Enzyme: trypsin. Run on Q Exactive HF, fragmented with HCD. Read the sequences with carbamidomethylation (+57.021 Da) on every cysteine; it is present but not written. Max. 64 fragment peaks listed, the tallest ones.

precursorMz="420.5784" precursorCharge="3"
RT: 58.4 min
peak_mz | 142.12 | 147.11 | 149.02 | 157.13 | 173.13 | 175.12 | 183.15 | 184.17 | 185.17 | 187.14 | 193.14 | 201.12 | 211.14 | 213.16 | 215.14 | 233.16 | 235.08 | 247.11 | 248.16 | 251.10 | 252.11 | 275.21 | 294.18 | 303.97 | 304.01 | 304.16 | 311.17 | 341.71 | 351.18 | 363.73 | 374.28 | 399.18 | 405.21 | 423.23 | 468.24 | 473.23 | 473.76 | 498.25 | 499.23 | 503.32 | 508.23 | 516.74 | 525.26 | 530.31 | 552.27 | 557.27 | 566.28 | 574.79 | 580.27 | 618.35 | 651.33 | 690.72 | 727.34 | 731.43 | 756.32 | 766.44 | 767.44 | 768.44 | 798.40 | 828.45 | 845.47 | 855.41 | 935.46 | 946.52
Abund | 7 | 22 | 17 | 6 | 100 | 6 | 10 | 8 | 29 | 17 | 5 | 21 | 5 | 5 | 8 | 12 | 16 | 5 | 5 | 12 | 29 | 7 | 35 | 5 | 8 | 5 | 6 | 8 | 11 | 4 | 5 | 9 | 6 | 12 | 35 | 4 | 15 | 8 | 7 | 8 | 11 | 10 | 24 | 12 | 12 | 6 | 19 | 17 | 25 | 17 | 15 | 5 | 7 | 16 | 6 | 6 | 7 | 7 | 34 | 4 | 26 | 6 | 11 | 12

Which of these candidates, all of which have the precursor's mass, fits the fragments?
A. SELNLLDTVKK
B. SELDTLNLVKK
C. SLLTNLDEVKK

Answer: C (SLLTNLDEVKK).

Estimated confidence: 0.99
Matched peaks:
147.11	y1
173.13	a2
201.12	b2
275.21	y2
374.28	y3
423.23	y7(2+)
473.76	y8(2+)
503.32	y4
530.31	y9(2+)
618.35	y5
731.43	y6
828.45	y7-17
845.47	y7
946.52	y8
Further peaks fit a co-eluting peptide: LVNHFVEEFK [z=3] - b2 213.16, y2 294.18, y4 552.27, y5 651.33, y6 798.40, y7 935.46